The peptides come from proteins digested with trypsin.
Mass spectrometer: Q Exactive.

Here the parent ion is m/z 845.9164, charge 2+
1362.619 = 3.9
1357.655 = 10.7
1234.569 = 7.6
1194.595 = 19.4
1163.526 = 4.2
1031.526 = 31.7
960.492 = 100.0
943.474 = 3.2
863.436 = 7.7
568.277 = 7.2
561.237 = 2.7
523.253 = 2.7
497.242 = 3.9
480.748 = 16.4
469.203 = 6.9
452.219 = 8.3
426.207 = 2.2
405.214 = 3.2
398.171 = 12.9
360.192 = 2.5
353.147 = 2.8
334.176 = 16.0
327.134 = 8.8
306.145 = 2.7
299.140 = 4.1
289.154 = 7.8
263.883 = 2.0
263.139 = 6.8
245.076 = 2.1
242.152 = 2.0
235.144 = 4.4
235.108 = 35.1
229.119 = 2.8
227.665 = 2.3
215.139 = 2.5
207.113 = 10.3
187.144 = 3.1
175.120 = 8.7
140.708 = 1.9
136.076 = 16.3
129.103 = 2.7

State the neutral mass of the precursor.
First m/z − 1.00728, then × 2: 1689.818 Da.

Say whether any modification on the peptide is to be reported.
No modifications to list.

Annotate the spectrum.
175.120 y1+, 863.436 y8+, 960.492 y9+, 480.748 y9++, 1031.526 y10+, 1194.595 y11+, 1357.655 y12+, 235.108 b2+, 334.176 b3+, 497.242 b4+, 207.113 a2+, 235.144 internal VY-CO, 263.139 internal VY, 299.140 internal YY-CO, 306.145 internal GTF, 327.134 internal YY, 398.171 internal YYA, 136.076 imm Y

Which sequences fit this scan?
YAVYYAPPQGTFASR, 99%

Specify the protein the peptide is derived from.
Phosphonate metabolism protein (Pden_4775, A1BBE2), residues 7 to 21.

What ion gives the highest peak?
The m/z 960.492 peak is y9+, meaning the last 9 residues (PPQGTFASR), charge 1+.

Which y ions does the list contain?
y1, y8, y9, y10, y11 and y12.